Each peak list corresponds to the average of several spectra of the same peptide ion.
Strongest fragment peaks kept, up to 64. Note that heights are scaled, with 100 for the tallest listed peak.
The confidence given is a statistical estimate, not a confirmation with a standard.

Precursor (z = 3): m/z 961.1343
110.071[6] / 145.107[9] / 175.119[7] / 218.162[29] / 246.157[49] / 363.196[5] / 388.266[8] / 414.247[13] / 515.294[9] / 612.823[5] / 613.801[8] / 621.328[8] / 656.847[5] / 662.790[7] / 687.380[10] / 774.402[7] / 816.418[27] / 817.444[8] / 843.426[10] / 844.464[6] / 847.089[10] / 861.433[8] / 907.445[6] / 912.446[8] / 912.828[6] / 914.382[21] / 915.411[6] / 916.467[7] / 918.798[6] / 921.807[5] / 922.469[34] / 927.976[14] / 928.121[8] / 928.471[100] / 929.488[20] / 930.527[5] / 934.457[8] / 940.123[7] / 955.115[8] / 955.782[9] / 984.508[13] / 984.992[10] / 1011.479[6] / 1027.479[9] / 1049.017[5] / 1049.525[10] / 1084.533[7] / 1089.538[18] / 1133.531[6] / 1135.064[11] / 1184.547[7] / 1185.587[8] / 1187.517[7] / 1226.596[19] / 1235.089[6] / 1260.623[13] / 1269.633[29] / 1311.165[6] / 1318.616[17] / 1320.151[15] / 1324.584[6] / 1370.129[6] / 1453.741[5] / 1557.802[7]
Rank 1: (+144.10)-TPATTASSPVTTAQVHC(+57.02)LPLS(+79.97)SSSTR
Confidence: possible
Competing matches: (+144.10)-TPATTASSPVTTAQVHC(+57.02)LPLSSS(+79.97)STR [unlikely]; (+144.10)-TPATTASSPVTTAQVHC(+57.02)LPLSS(+79.97)SSTR [unlikely]
Protein: Nuclear factor NF-kappa-B p105 subunit (Nfkb1, P25799) | Location: 890-915
Fragment matches (top candidate):
110.071[6] [imm H] / 145.107[9] [whole tag] / 175.119[7] [y1] / 218.162[29] [a1] / 246.157[49] [b1] / 363.196[5] [y3] / 388.266[8] [?] / 414.247[13] [b3] / 515.294[9] [b4] / 612.823[5] [?] / 613.801[8] [y11-H3PO4(2+)] / 621.328[8] [?] / 656.847[5] [?] / 662.790[7] [y11(2+)] / 687.380[10] [b6] / 774.402[7] [b7] / 816.418[27] [y8-H3PO4] / 817.444[8] [?] / 843.426[10] [b8-H2O] / 844.464[6] [?] / 847.089[10] [?] / 861.433[8] [b8] / 907.445[6] [?] / 912.446[8] [?] / 912.828[6] [?] / 914.382[21] [y8] / 915.411[6] [?] / 916.467[7] [?] / 918.798[6] [?] / 921.807[5] [?] / 922.469[34] [?] / 927.976[14] [b17(2+)] / 928.121[8] [?] / 928.471[100] [prec-H3PO4(3+)] / 929.488[20] [y9-H3PO4] / 930.527[5] [?] / 934.457[8] [?] / 940.123[7] [?] / 955.115[8] [prec-H2O(3+)] / 955.782[9] [?] / 984.508[13] [b18(2+)] / 984.992[10] [?] / 1011.479[6] [?] / 1027.479[9] [y9] / 1049.017[5] [y20-H3PO4(2+)] / 1049.525[10] [y20-H3PO4(2+)+i] / 1084.533[7] [y21-H3PO4(2+)] / 1089.538[18] [b20(2+)] / 1133.531[6] [y21(2+)] / 1135.064[11] [y22-H3PO4(2+)] / 1184.547[7] [?] / 1185.587[8] [y23-H3PO4(2+)] / 1187.517[7] [y10] / 1226.596[19] [y11-H3PO4] / 1235.089[6] [?] / 1260.623[13] [?] / 1269.633[29] [y25-H3PO4(2+)] / 1311.165[6] [?] / 1318.616[17] [y25(2+)] / 1320.151[15] [?] / 1324.584[6] [y11] / 1370.129[6] [?] / 1453.741[5] [y13-H3PO4] / 1557.802[7] [b15]

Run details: The material is from Mus musculus. Fragmentation was carried out by HCD.